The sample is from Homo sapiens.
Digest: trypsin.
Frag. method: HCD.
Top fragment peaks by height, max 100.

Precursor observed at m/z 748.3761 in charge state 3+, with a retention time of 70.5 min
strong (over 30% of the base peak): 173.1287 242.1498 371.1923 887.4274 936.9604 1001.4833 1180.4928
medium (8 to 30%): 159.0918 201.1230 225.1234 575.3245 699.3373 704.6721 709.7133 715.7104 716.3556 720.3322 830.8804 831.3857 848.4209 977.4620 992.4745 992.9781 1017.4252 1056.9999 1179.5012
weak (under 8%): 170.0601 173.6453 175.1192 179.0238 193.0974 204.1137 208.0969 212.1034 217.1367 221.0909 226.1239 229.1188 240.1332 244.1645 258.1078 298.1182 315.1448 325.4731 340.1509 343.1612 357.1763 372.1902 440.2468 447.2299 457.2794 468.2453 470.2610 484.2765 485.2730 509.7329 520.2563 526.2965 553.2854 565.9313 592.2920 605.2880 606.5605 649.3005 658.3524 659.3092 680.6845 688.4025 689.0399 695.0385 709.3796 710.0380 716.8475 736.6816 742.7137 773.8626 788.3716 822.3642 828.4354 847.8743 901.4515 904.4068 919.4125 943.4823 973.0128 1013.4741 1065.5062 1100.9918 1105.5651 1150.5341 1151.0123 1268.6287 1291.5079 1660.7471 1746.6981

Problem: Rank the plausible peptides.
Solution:
  LQEVLNDYYKEKAENC(cam)VK, firm

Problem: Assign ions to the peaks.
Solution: 201.1230: int(EV-CO) | 225.1234: b2-NH3 | 229.1188: int(EV) | 242.1498: b2 | 258.1078: int(QE) | 343.1612: int(LND) | 357.1763: int(QEV) | 371.1923: b3 | 457.2794: int(KEKA) | 470.2610: b4 | 520.2563: y4 | 553.2854: y9²⁺ | 649.3005: y5 | 716.3556: y11²⁺ | 720.3322: y6 | 773.8626: y12²⁺ | 822.3642: y13-NH3²⁺ | 830.8804: y13²⁺ | 831.3857: y13²⁺ 13C | 848.4209: y7 | 887.4274: y14²⁺ | 936.9604: y15²⁺ | 977.4620: y8 | 992.4745: y16-H2O²⁺ | 992.9781: y16-NH3²⁺ | 1001.4833: y16²⁺ | 1056.9999: y17-NH3²⁺ | 1065.5062: y17²⁺ | 1105.5651: y9 | 1268.6287: y10 | 1660.7471: y13

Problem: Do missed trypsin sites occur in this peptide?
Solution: 2, on the C-terminal side of K10 and K12.

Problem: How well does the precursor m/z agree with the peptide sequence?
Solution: Computed m/z 748.3719, giving +5.6 ppm error.